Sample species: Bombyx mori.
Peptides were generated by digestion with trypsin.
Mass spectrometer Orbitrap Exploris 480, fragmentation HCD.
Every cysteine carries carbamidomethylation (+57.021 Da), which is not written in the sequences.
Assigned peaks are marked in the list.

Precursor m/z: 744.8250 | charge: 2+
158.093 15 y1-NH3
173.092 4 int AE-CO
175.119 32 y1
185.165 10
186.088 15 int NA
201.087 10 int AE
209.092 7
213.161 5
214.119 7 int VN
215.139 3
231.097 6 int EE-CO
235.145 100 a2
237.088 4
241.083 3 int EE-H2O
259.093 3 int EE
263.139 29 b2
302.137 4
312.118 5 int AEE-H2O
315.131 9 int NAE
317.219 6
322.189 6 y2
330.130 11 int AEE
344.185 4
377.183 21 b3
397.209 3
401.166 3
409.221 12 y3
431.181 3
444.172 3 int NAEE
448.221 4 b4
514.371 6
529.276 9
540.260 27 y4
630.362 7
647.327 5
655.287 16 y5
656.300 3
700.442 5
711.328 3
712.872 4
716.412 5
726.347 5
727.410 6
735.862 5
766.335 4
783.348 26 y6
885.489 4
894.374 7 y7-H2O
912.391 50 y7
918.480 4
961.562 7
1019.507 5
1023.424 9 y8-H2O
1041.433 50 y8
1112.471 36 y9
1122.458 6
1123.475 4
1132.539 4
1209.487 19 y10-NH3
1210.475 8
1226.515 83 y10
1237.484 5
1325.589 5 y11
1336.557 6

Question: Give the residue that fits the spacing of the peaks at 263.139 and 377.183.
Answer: Spacing 114.044 -> asparagine (N), residue mass 114.043.

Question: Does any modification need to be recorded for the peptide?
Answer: Modifications to report: none.

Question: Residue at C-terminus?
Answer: Arginine [R].

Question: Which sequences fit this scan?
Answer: YVNAEEQDMSFR (prob. 99%)

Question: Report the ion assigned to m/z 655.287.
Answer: Peak at m/z 655.287, assigned y5: the last 5 residues (DMSFR), charge 1+.

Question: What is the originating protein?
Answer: NADH dehydrogenase (Ubiquinone) Fe-S protein 8 (693098, Q2F5Y0), residues 49 to 60.

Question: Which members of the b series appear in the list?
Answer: b2, b3 and b4.

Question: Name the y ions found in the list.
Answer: y1, y2, y3, y4, y5, y6, y7, y8, y9, y10 and y11.